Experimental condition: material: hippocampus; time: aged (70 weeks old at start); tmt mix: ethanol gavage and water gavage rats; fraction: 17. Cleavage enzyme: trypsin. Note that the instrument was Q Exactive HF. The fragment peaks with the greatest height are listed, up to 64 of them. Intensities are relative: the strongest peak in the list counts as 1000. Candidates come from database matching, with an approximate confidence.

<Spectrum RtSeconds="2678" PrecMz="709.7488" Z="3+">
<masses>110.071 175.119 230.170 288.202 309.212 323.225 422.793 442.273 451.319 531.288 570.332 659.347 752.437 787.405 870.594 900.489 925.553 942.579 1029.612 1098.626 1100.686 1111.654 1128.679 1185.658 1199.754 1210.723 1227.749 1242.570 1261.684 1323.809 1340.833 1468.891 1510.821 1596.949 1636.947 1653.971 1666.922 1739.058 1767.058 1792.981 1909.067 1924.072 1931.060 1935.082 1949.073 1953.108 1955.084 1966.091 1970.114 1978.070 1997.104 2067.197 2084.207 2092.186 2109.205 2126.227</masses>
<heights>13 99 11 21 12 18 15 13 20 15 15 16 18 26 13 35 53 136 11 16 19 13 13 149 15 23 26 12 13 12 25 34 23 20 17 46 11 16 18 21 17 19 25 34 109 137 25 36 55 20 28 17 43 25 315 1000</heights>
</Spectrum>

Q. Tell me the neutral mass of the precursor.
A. It is 2126.225 Da, since (m/z − 1.00728) × 3 gives that value.

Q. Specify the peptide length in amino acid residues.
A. Residues: 16.

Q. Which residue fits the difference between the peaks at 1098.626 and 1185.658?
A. It works out to 87.032, which fits serine (S) (residue mass 87.032).

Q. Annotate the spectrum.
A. 175.119 [y1+], 309.212 [b2++], 531.288 [y5+], 659.347 [y6+], 787.405 [y7+], 900.489 [y8+], 925.553 [b5-NH3+], 942.579 [b5+], 1029.612 [b6+], 1098.626 [y10+], 1100.686 [a7+], 1111.654 [b7-NH3+], 1128.679 [b7+], 1185.658 [y11+], 1199.754 [a8+], 1210.723 [b8-NH3+], 1227.749 [b8+], 1323.809 [b9-NH3+], 1340.833 [b9+], 1468.891 [b10+], 1510.821 [y14+], 1596.949 [b11+], 1636.947 [b12-NH3+], 1653.971 [b12+], 1666.922 [y15+], 1739.058 [a13+], 1767.058 [b13+], 1953.108 [b15+]

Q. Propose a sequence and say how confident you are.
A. (tmtpro)-RRPLDSVVLQQGLADR (prob. 0.99)

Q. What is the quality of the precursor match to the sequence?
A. Since the calculated m/z is 709.7488, the error works out to 0.0 ppm.

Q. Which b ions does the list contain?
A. b2, b5, b6, b7, b8, b9, b10, b11, b12, b13 and b15.

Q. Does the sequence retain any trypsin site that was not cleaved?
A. 1 missed, following R1.

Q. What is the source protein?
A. Mitochondrial chaperone BCS1 (Bcs1l, A6JVV4), residues 185 to 200.